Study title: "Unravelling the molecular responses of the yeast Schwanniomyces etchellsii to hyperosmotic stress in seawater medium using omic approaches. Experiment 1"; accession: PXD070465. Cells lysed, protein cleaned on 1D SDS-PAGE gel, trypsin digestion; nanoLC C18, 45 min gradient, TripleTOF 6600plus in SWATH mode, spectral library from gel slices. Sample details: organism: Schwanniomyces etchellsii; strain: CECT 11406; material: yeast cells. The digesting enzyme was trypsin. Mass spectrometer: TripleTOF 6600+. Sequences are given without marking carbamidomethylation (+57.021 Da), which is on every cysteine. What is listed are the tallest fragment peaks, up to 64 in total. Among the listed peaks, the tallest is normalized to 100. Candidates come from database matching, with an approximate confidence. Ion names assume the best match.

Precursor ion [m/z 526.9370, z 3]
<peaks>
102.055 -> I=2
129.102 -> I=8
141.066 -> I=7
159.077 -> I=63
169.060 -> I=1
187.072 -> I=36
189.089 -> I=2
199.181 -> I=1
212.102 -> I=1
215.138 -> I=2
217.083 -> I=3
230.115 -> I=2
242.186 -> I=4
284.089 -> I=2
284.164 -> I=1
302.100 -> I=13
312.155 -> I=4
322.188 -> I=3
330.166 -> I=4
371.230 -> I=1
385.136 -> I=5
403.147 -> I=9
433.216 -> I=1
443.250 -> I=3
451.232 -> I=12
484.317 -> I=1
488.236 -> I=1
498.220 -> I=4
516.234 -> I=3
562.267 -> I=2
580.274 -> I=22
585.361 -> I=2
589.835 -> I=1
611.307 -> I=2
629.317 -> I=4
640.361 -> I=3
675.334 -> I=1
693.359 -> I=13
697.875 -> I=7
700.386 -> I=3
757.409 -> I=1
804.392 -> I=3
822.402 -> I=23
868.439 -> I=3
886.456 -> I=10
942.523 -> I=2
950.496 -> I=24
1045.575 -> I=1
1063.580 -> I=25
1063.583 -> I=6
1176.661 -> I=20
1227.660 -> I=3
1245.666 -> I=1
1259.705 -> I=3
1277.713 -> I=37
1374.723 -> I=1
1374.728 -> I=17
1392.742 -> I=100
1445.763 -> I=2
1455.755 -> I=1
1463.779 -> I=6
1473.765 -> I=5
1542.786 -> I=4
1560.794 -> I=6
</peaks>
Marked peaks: 1392.74 y11 | 159.08 a2 | 1277.71 y10 | 187.07 b2 | 1063.58 y8 | 950.50 y7 | 822.40 y6 | 580.27 y4 | 1176.66 y9 | 1374.73 y11-18 | 693.36 y5 | 302.10 b3 | 451.23 y3 | 886.46 b8 | 403.15 b4 | 1463.78 y12 | 385.14 b4-18 | 312.16 internal-DTL-18 | 498.22 b5-18 | 330.17 internal-DTL | 629.32 b6 | 242.19 internal-LK | 443.25 internal-DTLL | 516.23 b5 | 217.08 internal-DT | 868.44 b8-18 | 322.19 y2 | 804.39 y6-18 | 1259.71 y10-18 | 215.14 internal-TL | 1445.76 y12-18 | 611.31 b6-18 | 189.09 internal-DT-28 | 102.06 imm. E | 562.27 y4-18 | 284.09 b3-18 | 371.23 internal-LKE | 484.32 internal-LLKE | 757.41 b7 | 169.06 b2-18 | 1045.58 y8-18 | 488.24 a5
Best candidate: DADTLLKELEERF
Posterior probability: 0.99
Close rivals: none
Theoretical neutral mass: 1577.7937 Da
Error: -2.9 ppm
Share of listed intensity explained: 88%
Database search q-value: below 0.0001
Order taken from the database: R12-F13